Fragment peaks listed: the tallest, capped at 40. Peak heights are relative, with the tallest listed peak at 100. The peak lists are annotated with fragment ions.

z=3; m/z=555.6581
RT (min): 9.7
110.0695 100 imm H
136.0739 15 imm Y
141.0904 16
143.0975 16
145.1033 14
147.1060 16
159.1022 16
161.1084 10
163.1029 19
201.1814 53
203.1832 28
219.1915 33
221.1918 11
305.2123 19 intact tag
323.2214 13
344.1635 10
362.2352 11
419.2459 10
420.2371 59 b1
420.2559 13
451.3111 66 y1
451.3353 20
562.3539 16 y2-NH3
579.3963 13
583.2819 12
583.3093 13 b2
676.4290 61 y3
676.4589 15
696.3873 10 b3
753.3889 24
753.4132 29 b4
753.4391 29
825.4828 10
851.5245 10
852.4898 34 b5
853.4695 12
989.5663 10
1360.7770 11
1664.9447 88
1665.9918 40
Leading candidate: (itraq8)-DYLGVHPQK(itraq8) (99%)
Monoisotopic mass: 1663.9507 Da | Error: +1.1 ppm | Matched intensity: 42% | Bonds covered: 7 of 8 | Stretches of unproven order: P7-Q8

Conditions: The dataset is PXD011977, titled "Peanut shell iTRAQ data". The sample originates from Arachis hypogaea. Recorded for this sample: run type: fraction series; material: shell; extract: high-pH reversed-phase peptide fraction; itraq channels: mixed treatment conditions. Digestion of the proteins employed trypsin. MS/MS acquired on TripleTOF 5600.